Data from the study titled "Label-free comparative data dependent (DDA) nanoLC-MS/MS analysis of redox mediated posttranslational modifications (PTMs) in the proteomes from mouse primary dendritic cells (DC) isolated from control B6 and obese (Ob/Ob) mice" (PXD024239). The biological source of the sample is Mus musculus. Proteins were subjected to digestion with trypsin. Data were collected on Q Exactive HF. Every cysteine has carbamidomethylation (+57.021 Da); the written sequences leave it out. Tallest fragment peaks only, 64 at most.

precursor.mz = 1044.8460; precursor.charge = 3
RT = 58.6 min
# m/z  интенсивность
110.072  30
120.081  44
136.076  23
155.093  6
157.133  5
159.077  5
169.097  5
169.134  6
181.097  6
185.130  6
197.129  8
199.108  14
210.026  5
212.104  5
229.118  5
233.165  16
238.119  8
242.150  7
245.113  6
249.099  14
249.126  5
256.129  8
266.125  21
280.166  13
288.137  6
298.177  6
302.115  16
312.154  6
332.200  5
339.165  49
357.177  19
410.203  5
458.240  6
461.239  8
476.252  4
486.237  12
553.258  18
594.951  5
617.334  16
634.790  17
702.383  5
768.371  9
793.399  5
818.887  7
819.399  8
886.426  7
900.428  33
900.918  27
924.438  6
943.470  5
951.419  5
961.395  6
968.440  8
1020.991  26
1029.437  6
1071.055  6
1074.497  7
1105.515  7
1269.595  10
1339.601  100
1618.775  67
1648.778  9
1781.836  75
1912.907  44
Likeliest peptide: HQITDTTNGHYAPVTYIQVEAPTGTFIAS
Reliability: 90%
PTMs: none | Chemical formula: C140H210N36O46 | Precursor error: -1.2 ppm | Share of listed intensity explained: 78% | Bonds covered: 12 of 28 | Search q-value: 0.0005 | Taxon: Staphylococcus aureus | Neutral mass: 3131.516 Da | Specificity: one end was not made by the enzyme | Order taken from the database: H1-Q2, I3-G9, P13-V14, V19-A21, P22-T23, G24-S29
Fragment assignments:
| m/z | ion |
|---|---|
| 110.072 | Imm-H |
| 120.081 | Imm-F |
| 136.076 | Imm-Y |
| 157.133 | internal IA-28 |
| 159.077 | y2-18 |
| 169.097 | internal AP |
| 169.134 | internal PV-28 |
| 181.097 | internal PT-18 |
| 185.130 | internal IA |
| 197.129 | internal PV |
| 199.108 | internal PT |
| 229.118 | internal VE |
| 238.119 | internal PTG-18 |
| 242.150 | internal QI |
| 249.099 | b2-17 |
| 256.129 | internal PTG |
| 266.125 | b2 |
| 280.166 | internal PVT-18 |
| 298.177 | internal PVT |
| 339.165 | internal QVE-18 |
| 357.177 | internal QVE |
| 461.239 | internal PVTY |
| 553.258 | b10^2 |
| 634.790 | b11^2 |
| 702.383 | internal PVTYIQ |
| 768.371 | b14^2 |
| 793.399 | y8 |
| 818.887 | b15^2 |
| 900.428 | b16^2 |
| 951.419 | b9-17 |
| 968.440 | b9 |
| 1020.991 | b18^2 |
| 1105.515 | b10 |
| 1269.595 | b23^2 |
| 1339.601 | b12 |
| 1618.775 | b15-18 |
| 1781.836 | b16-18 |
| 1912.907 | b17 |